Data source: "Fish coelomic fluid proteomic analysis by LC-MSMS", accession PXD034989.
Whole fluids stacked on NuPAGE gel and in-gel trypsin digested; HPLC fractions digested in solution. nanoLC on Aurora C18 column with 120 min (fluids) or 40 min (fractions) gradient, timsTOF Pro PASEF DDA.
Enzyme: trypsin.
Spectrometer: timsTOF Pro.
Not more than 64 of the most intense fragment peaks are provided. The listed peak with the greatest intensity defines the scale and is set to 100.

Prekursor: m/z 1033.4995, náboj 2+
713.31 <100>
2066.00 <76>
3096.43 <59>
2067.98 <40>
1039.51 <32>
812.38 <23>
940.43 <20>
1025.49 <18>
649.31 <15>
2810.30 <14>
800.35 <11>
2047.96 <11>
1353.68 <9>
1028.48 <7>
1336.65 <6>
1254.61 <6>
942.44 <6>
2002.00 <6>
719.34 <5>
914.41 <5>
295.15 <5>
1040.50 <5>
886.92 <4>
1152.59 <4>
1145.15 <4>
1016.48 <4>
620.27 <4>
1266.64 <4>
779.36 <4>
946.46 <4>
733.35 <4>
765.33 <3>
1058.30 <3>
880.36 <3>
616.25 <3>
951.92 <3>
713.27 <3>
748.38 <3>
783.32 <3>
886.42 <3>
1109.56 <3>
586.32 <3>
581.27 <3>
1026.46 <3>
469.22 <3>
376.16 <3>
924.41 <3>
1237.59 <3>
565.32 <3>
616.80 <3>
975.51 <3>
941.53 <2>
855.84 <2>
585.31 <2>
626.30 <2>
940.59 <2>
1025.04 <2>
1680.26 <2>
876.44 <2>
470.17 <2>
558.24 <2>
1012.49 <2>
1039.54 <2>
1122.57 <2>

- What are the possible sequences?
  FFIDNYNIVQVPM[Oxidation]M[Oxidation]FR, 0.99

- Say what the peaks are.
  469.22 = y3, 616.25 = y4, 620.27 = b5-NH3, 649.31 = y5-CH4SO, 713.31 = y5, 748.38 = y6-CH4SO, 783.32 = b6-NH3, 800.35 = b6, 812.38 = y6, 876.44 = y7-CH4SO, 886.42 = y14^2, 886.92 = y14^2 13C, 914.41 = b7, 940.43 = y7, 975.51 = y8-CH4SO, 1039.51 = y8, 1152.59 = y9, 1237.59 = b10-NH3, 1254.61 = b10, 1266.64 = y10, 1336.65 = b11-NH3, 1353.68 = b11, 2066.00 = prec

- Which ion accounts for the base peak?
  Identity of m/z 713.31: y5 - the last 5 residues (PMMFR), charge 1+.

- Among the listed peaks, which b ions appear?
  b6, b7, b10 and b11.

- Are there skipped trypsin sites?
  No, none.

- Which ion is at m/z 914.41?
  The peak at m/z 914.41 comes from b7, that is, the first 7 residues (FFIDNYN), charge 1+.